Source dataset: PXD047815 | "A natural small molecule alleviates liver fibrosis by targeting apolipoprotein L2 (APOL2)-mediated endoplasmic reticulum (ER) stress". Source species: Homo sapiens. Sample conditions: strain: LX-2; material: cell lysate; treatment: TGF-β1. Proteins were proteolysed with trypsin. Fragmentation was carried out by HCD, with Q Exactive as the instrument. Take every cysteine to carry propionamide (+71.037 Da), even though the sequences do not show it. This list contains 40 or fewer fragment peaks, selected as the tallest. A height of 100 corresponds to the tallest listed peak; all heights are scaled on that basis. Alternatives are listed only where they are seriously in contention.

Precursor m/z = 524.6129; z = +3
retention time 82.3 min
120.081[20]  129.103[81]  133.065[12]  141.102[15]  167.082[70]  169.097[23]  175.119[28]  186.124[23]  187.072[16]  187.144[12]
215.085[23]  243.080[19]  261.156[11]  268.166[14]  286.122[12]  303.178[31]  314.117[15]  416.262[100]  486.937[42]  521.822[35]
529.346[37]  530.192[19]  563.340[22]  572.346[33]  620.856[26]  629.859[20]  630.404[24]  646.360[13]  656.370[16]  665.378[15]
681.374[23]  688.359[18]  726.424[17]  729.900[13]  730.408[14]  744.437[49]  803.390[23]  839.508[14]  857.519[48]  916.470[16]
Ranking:
1. [Gln->pyro-Glu]-QMADTGKLNTLLQR, probability 0.99
PTMs: cyclisation to pyroglutamate on the N-terminus
Calculated monoisotopic mass: 1570.8137 Da
Mass error: +2.0 ppm
Matched intensity: 58%
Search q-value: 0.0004
From protein: Heterogeneous nuclear ribonucleoprotein U (HNRNPU, Q00839)
Organism: Homo sapiens
Neutral mass: 1570.817 Da
Assigned peaks:
m/z 416.26: y(3)
m/z 744.44: y(6)
m/z 857.52: y(7)
m/z 529.35: y(4)
m/z 521.82: y(9)^2
m/z 572.35: y(10)^2
m/z 303.18: y(2)
m/z 175.12: y(1)
m/z 620.86: y(11)-18^2
m/z 186.12: internal GK
m/z 215.09: a(2)
m/z 563.34: y(10)-18^2
m/z 629.86: y(11)^2
m/z 243.08: b(2)
m/z 530.19: b(5)
m/z 726.42: y(6)-18
m/z 187.07: internal AD
m/z 656.37: y(12)-18^2
m/z 314.12: b(3)
m/z 665.38: y(12)^2
m/z 839.51: y(7)-18
m/z 286.12: a(3)